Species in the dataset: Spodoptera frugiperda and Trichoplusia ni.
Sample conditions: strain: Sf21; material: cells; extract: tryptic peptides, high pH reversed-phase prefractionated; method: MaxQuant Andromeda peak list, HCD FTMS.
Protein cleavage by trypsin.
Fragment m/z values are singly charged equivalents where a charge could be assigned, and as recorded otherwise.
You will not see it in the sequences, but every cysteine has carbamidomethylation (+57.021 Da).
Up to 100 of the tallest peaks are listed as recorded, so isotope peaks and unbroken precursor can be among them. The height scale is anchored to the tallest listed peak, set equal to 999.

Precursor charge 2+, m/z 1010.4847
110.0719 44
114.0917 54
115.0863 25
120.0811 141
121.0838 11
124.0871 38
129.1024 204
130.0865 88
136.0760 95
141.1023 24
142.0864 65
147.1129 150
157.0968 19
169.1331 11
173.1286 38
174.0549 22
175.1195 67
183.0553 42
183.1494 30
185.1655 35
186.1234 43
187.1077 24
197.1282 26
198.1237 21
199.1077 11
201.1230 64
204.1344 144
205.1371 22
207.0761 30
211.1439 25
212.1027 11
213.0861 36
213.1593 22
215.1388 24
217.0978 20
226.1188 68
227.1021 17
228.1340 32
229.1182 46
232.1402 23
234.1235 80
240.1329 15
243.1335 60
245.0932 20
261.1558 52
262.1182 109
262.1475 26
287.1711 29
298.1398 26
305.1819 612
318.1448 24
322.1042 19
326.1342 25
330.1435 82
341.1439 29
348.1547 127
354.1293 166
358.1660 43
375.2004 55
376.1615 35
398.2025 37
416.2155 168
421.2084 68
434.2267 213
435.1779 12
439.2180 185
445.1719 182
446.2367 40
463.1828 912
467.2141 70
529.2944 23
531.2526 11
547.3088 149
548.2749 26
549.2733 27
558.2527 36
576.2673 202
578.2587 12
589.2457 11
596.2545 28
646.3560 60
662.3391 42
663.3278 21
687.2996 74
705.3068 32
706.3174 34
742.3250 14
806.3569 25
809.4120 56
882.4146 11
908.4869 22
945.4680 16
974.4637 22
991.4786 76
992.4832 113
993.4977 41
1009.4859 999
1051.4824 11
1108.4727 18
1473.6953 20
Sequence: NFNFM[+15.9949]QNSLVYSLANNK - almost certain, 99%
Molecular formula: C89H134N24O28S
Explained intensity: 16%
Bonds covered: 9 of 16
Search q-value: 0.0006
Protein match: Uncharacterized protein LOC118262471 isoform X1 (LOC118262471, A0A9R0EF09)
Species: Spodoptera frugiperda
Order taken from the database: N1-F2, F4-L9, S12-L13
Peak annotations:
imm(F): 120.0811
imm(F) M+1: 121.0838
y1-H2O: 129.1024
y1-NH3: 130.0865
imm(Y): 136.0760
y1: 147.1129
a2: 234.1235
b2-NH3: 245.0932
y2: 261.1558
b2: 262.1182
y3-NH3: 358.1660
y3: 375.2004
b3: 376.1615
y4: 446.2367
y6: 646.3560
y7: 809.4120
y8: 908.4869